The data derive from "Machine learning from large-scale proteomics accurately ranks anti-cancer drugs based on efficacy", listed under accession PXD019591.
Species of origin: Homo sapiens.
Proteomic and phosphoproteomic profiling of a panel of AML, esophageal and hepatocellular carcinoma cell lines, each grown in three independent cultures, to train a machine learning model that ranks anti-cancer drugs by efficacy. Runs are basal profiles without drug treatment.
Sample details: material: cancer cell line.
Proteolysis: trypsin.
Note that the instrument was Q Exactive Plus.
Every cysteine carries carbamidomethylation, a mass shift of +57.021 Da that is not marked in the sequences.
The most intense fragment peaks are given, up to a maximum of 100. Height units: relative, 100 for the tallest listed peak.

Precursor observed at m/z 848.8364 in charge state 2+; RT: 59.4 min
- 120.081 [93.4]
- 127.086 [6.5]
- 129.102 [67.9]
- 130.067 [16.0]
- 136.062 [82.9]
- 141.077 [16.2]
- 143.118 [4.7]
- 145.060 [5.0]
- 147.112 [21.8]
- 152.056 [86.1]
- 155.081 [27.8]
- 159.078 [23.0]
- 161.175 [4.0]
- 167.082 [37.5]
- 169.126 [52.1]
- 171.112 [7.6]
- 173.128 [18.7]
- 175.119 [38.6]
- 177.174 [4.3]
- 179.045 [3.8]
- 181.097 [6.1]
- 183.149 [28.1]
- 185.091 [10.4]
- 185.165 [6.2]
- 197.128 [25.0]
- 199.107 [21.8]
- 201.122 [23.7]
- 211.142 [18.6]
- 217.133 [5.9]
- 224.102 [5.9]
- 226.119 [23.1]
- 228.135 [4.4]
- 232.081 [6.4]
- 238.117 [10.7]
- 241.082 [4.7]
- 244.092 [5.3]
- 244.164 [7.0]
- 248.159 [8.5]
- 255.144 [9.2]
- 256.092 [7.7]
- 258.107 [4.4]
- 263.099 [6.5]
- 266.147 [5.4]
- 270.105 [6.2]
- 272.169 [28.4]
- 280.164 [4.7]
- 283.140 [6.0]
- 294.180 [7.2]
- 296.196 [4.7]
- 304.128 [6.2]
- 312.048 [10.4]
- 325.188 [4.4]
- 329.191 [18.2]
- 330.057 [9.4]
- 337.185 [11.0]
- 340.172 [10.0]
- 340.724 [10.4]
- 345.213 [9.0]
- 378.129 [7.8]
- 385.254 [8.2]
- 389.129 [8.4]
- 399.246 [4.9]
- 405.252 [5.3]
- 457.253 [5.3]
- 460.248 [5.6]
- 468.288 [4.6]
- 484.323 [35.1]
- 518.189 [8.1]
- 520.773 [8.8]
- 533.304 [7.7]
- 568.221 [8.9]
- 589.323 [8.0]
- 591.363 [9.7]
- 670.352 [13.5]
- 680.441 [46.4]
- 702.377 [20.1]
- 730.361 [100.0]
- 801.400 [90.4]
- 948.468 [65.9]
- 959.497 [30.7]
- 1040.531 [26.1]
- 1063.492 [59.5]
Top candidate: GTDDFDFAGS[Phospho]FQGPR (0.99)
PTMs: phosphorylation on S10
Formula: C71H98N19O28P
Monoisotopic mass: 1695.6566 Da
Mass error: +1.0 ppm
Bond coverage: 6 of 14
Protein: CCAAT/enhancer-binding protein zeta (CEBPZ, Q03701)
Measured neutral mass: 1695.658 Da
What each peak is: imm F 120.081, b2 159.078, y1 175.119, y2-NH3 255.144, b3-H2O 256.092, y2 272.169, int(QGP) 283.140, y3 329.191, int(DDF) 378.129, b4 389.129, y4 457.253, b5-H2O 518.189, y7-H3PO4 730.361, y8-H3PO4 801.400, y9-H3PO4 948.468, y10-H3PO4 1063.492